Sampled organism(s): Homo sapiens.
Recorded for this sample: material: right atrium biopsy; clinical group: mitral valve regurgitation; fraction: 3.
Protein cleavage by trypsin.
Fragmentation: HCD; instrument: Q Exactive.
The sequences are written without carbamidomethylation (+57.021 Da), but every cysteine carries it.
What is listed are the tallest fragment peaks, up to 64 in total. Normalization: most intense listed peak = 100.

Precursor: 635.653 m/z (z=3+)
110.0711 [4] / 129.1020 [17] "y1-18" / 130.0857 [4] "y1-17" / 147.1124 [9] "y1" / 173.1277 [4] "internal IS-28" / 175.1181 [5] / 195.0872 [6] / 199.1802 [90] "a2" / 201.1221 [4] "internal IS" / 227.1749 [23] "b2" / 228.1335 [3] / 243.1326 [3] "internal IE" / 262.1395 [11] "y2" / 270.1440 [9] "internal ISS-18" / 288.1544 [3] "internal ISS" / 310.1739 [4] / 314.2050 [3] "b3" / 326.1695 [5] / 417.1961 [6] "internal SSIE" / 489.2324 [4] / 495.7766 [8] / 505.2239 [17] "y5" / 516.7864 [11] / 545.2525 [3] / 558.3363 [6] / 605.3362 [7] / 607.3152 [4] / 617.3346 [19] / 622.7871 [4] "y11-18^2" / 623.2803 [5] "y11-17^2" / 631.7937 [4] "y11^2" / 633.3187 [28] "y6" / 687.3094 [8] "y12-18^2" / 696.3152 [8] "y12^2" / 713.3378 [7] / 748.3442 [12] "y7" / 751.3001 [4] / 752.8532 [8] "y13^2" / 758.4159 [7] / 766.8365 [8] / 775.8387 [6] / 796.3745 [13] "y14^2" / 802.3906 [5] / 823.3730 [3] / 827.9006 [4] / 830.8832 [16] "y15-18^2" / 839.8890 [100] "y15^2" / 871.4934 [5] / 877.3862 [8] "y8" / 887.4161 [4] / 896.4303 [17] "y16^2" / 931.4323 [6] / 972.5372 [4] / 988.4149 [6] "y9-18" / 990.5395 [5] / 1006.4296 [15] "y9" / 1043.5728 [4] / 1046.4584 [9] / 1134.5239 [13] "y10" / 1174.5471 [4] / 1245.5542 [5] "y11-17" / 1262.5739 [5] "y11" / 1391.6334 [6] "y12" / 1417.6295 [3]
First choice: IISSIEQKEEN(+0.98)KGGEDK, confident
Molecular formula: C79H133N21O33; Matched intensity: 73%; Protein's organism: Homo sapiens; Observed mass: 1903.937 Da; Order not shown by the fragments: G13-E15